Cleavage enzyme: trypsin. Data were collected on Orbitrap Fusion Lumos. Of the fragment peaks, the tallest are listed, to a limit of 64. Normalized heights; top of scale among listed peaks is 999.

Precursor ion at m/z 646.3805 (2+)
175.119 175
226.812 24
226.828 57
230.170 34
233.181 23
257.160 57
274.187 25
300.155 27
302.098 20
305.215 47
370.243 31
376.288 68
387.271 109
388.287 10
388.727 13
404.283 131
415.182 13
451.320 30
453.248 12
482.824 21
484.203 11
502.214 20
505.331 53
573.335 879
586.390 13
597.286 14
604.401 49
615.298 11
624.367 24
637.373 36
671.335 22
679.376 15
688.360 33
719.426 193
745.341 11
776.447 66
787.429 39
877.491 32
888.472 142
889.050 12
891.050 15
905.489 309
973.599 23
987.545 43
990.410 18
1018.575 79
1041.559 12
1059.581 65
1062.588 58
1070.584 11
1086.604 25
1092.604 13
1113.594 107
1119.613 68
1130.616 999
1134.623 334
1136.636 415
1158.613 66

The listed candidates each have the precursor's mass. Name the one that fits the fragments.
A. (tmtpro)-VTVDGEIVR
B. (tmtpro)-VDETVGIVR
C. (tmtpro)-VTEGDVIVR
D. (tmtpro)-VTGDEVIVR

The answer is A. Number of matched b and y ions: 14 for A, 7 for B, 9 for C and 9 for D.

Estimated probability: 99%
Identified fragments:
  175.119 y1
  257.160 y2-NH3
  274.187 y2
  300.155 internal GEI
  302.098 internal DGE
  305.215 intact tag
  370.243 y3-NH3
  376.288 a1
  387.271 y3
  404.283 b1
  415.182 internal DGEI
  505.331 b2
  573.335 y5
  586.390 b3-H2O
  604.401 b3
  637.373 precursor-H2O²⁺
  671.335 y6-NH3
  688.360 y6
  719.426 b4
  776.447 b5
  787.429 y7
  877.491 a6
  888.472 y8
  905.489 b6
  1018.575 b7